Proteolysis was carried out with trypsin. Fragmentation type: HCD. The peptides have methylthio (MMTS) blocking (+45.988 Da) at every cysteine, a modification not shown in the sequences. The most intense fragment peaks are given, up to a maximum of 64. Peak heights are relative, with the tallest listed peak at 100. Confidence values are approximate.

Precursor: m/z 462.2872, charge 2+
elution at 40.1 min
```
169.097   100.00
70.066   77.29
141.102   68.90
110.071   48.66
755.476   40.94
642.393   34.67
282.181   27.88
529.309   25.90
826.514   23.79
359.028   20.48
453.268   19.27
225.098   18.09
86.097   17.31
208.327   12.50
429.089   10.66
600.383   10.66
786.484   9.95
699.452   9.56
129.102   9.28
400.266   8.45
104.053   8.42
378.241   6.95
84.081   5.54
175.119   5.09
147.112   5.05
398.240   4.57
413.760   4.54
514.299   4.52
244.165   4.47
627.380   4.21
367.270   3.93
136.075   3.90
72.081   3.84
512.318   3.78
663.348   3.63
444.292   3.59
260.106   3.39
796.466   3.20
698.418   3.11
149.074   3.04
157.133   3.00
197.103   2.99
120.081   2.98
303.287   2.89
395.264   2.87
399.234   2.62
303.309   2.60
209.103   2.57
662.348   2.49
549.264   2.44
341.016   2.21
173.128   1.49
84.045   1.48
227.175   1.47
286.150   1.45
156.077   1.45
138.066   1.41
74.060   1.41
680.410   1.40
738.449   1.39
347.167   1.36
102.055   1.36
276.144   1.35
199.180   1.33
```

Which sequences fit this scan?
PALLERPK
Confidence: 99%

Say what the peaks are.
imm. P 70.066, imm. E-H2O 84.045, imm. K-NH3 84.081, imm. L/I 86.097, imm. E 102.055, y1-H2O 129.102, a2 141.102, y1 147.112, b2 169.097, int LL-CO 199.180, int LL 227.175, y2 244.165, b3 282.181, int ER 286.150, a4 367.270, y6^2 378.241, b4 395.264, int LER 399.234, y3 400.266, y7^2 413.760, int LLER 512.318, y4 529.309, y5 642.393, b6 680.410, y6-NH3 738.449, y6 755.476, y7 826.514

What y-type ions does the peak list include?
y1, y2, y3, y4, y5, y6 and y7.

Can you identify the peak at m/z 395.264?
m/z 395.264: b4, the first 4 residues (PALL), charge 1+.